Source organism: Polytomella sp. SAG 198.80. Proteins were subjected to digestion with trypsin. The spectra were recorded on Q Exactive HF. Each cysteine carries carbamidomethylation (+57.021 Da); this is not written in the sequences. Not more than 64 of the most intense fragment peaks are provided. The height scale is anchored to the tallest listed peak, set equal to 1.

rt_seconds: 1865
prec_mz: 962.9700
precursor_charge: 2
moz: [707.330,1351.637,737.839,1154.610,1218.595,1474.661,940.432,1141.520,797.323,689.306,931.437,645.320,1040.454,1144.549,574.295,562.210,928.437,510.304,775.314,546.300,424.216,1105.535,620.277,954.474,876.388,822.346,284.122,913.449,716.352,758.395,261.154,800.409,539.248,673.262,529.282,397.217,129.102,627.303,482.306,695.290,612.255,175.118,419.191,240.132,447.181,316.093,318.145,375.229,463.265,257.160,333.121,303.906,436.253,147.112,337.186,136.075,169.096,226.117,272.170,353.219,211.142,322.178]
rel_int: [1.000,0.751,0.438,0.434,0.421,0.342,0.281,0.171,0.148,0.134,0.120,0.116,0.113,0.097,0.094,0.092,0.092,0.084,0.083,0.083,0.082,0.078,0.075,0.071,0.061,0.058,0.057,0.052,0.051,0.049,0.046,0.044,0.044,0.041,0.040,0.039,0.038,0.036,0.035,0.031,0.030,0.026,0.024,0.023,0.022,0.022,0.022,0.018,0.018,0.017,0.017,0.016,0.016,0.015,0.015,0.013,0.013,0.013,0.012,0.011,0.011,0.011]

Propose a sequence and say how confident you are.
KQGM[Oxidation]LPLTFADPADYNK
P(correct): 0.99
Alternatives: -

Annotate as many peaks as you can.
[(129.102, "y1-H2O"), (136.075, "Imm-Y"), (147.112, "y1"), (169.096, "int. PA"), (211.142, "int. LP"), (240.132, "b2-NH3"), (257.160, "b2"), (261.154, "y2"), (284.122, "int. ADP"), (318.145, "int. GM[Oxidation]L"), (333.121, "int. QGM[Oxidation]"), (397.217, "b4-CH4SO"), (424.216, "y3"), (510.304, "b5-CH4SO"), (539.248, "y4"), (546.300, "a5"), (574.295, "b5"), (645.320, "int. PLTFAD"), (707.330, "y6"), (822.346, "y7"), (876.388, "y8-NH3"), (954.474, "parent-NH3++"), (1040.454, "y9"), (1141.520, "y10"), (1154.610, "b11-CH4SO"), (1218.595, "b11"), (1351.637, "y12")]

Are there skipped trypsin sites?
The number of missed sites is 1: after K1.

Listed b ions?
b2, b5 and b11.

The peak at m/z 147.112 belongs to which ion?
The peak at m/z 147.112 is the ion y1, which here means the last residue (K), charge 1+.